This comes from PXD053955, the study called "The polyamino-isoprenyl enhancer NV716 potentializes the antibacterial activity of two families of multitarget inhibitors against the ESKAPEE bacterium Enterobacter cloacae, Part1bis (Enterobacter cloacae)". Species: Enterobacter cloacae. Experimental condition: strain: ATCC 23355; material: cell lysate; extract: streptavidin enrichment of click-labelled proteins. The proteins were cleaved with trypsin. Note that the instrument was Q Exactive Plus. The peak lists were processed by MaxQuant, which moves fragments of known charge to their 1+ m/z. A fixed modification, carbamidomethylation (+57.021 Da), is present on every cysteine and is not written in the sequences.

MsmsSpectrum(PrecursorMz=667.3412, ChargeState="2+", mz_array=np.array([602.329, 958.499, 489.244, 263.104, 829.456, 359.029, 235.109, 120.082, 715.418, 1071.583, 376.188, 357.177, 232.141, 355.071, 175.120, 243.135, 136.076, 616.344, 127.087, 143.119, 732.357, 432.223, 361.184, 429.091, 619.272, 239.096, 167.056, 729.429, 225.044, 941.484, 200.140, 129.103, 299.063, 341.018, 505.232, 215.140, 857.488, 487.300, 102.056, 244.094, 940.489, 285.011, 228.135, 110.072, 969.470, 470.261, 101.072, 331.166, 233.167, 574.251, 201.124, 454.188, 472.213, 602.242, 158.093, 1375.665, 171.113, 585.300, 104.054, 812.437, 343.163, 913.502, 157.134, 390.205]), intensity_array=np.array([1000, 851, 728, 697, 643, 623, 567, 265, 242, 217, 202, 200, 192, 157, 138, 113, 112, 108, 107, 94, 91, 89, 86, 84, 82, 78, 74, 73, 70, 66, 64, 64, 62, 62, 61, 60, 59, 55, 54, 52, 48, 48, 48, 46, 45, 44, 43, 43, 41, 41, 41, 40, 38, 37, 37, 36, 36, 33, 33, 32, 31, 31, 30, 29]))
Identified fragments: y1+ +R 175.120; y2+ +G 232.141; y3+ +E 361.184; y4+ +A 432.223; y5+ +G 489.244; y6+ +L 602.329; y7+ +I 715.418; y8+ +N 829.456; y9+ +E 958.499; y10+ +I 1071.583; b2+ +DF 263.104; b3+ +I 376.188; b4+ +E 505.232; b5+ +N 619.272; b6+ +I 732.357; y1-NH3+ 158.093; y5-NH3+ 472.213; y6-NH3+ 585.300; y8-NH3+ 812.437; y9-H2O+ 940.489; b5-NH3+ 602.242; a2+ 235.109; int LG-CO 143.119; int LG 171.113; int NI-CO 200.140; int IE-CO 215.140; int NI 228.135; int IE 243.135; int EN 244.094; int IEN 357.177; int FIE 390.205; int IENI 470.261; Imm-E 102.056; Imm-F 120.082
Candidates, best first:
- DFIENILGAEGR 0.99
Molecular formula: C58H92N16O20
Error: +0.4 ppm
Share of listed intensity explained: 75%
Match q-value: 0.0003
Stretches of unproven order: D1-F2